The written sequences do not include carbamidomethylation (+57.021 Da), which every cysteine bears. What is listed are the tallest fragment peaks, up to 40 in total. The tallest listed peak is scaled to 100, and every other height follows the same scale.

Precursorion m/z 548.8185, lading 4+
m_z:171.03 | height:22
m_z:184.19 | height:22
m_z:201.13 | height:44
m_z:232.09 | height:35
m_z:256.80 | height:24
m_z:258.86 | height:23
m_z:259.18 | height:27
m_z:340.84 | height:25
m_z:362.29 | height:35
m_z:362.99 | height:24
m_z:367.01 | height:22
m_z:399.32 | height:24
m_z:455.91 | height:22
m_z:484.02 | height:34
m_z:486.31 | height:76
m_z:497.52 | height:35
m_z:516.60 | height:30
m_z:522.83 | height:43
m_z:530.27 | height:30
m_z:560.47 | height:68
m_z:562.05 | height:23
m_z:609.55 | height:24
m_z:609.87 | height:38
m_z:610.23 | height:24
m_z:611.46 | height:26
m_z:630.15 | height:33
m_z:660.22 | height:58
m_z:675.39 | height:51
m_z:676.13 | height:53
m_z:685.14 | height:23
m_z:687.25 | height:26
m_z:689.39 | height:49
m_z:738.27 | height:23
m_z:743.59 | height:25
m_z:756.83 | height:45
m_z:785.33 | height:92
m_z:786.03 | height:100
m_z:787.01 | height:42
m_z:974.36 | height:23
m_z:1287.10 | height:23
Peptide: KAYFLGYMVHRLLLAALGR
Reliability: firm
PTMs: none | Protein: DNA-directed RNA polymerase II subunit RPB2 (POLR2B, P30876) | Residues: 361-379 | Protein's organism: Homo sapiens | Residues the ladder does not order: K1-Y3, H10-L17, G18-R19
Assigned peaks:
232.09	y2
340.84	b6++
362.99	b3
399.32	y4-NH3
560.47	y10++
562.05	y15+++
609.87	y11++
675.39	y12++
756.83	y13++
785.33	y14++
974.36	b8

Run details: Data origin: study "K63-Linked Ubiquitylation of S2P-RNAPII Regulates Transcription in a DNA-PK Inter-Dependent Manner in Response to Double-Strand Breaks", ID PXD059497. organism=Homo sapiens. Recorded for this sample: strain: U2OS; material: cell lysate immunoprecipitate; treatment: neocarzinostatin; time: 30 min; antibody: S2P-RNAPII; extract: immunoprecipitation, on-bead digestion. The protein sample was treated with trypsin for digestion. Which instrument and fragmentation? Orbitrap Fusion Lumos and HCD. Expect fragment mass errors of up to 0.5 m/z.